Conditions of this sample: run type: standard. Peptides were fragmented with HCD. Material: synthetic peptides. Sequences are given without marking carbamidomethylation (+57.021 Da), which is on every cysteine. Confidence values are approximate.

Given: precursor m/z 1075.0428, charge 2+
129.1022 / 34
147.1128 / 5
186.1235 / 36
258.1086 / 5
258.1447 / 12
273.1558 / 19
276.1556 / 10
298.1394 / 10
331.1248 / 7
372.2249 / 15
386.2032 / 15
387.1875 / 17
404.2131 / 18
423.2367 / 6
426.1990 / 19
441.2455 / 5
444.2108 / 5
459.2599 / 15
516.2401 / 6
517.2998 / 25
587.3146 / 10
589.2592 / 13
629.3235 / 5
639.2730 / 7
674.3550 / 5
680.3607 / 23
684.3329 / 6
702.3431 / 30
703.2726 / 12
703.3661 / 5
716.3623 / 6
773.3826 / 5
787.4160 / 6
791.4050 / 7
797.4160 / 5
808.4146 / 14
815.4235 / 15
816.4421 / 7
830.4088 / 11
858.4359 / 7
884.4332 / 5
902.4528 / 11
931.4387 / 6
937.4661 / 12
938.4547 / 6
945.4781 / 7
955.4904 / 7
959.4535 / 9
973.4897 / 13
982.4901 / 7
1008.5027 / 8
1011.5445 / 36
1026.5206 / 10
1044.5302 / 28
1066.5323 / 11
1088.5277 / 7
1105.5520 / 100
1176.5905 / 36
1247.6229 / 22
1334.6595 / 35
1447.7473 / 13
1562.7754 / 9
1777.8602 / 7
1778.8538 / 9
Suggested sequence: VSGKSQDLSAAPAEQYLQEK [confident, 99%]
Molecular formula: C92H149N25O34
Calculated monoisotopic mass: 2148.0699 Da
Explained intensity: 82%
Cleavages seen: 16 of 19
Neutral mass: 2148.071 Da
Order not fixed by the main ion series: V1-K4
Labelled peaks:
m/z 129.1022: y1-H2O
m/z 147.1128: y1
m/z 186.1235: int GK
m/z 258.1086: int EQ
m/z 258.1447: y2-H2O
m/z 273.1558: int SGK
m/z 276.1556: y2
m/z 298.1394: int PAE
m/z 331.1248: int SQD
m/z 372.2249: b4
m/z 386.2032: y3-H2O
m/z 387.1875: y3-NH3
m/z 404.2131: y3
m/z 426.1990: int PAEQ
m/z 441.2455: b5-H2O
m/z 444.2108: int SQDL
m/z 459.2599: b5
m/z 517.2998: y4
m/z 587.3146: b6
m/z 589.2592: int PAEQY
m/z 680.3607: y5
m/z 684.3329: b7-H2O
m/z 702.3431: b7
m/z 773.3826: y14-NH3^2+
m/z 791.4050: y6-NH3
m/z 797.4160: b8-H2O
m/z 808.4146: y6
m/z 815.4235: b8
m/z 902.4528: b9
m/z 937.4661: y7
m/z 955.4904: b10-H2O
m/z 973.4897: b10
m/z 1008.5027: y8
m/z 1026.5206: b11-H2O
m/z 1044.5302: b11
m/z 1066.5323: precursor-NH3^2+
m/z 1088.5277: y9-NH3
m/z 1105.5520: y9
m/z 1176.5905: y10
m/z 1247.6229: y11
m/z 1334.6595: y12
m/z 1447.7473: y13
m/z 1562.7754: y14
m/z 1777.8602: y16
m/z 1778.8538: y16 isotope